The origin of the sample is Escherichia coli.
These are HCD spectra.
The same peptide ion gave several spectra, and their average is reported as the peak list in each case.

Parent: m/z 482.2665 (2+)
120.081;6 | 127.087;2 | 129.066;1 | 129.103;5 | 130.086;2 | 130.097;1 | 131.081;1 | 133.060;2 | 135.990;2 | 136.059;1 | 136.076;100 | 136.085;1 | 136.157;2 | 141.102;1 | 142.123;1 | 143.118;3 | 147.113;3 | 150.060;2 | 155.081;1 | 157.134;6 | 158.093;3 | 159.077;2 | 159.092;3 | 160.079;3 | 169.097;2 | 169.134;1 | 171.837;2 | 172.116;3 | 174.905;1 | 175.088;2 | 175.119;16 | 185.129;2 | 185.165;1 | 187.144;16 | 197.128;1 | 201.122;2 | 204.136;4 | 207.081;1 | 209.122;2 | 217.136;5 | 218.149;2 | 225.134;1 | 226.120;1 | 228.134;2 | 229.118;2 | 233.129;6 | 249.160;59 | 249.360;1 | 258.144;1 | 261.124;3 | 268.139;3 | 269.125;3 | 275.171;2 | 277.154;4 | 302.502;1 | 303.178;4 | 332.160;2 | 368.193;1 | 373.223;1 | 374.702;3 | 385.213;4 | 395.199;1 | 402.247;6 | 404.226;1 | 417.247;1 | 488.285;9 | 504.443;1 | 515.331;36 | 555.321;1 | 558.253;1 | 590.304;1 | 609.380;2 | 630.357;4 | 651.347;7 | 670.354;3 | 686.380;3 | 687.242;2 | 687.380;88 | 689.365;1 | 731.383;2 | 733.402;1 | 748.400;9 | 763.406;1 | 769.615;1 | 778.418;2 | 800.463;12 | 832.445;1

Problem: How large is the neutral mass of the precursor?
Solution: It comes to 962.518 Da, via (m/z − 1.00728) × 2.

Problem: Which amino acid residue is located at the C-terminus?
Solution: The residue is arginine (R).

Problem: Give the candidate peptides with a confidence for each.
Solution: YIGDLVQR (0.99)

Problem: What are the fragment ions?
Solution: [(136.076, "Y immonium"), (158.093, "y1-NH3"), (175.119, "y1"), (201.122, "internal-DL-CO"), (228.134, "internal-VQ"), (229.118, "internal-DL"), (249.160, "a2"), (277.154, "b2"), (303.178, "y2"), (385.213, "internal-GDLV"), (402.247, "y3"), (515.331, "y4"), (630.357, "y5"), (670.354, "y6-NH3"), (687.380, "y6"), (800.463, "y7")]

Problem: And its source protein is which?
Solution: DNA-directed RNA polymerase subunit alpha (rpoA, P0A7Z4), residues 277 to 284.

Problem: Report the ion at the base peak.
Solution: m/z: 136.076 | Ion: Y immonium | Description: the immonium ion of tyrosine

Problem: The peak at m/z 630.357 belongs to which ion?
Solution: The signal at m/z 630.357 is annotated y5: the last 5 residues (DLVQR), charge 1+.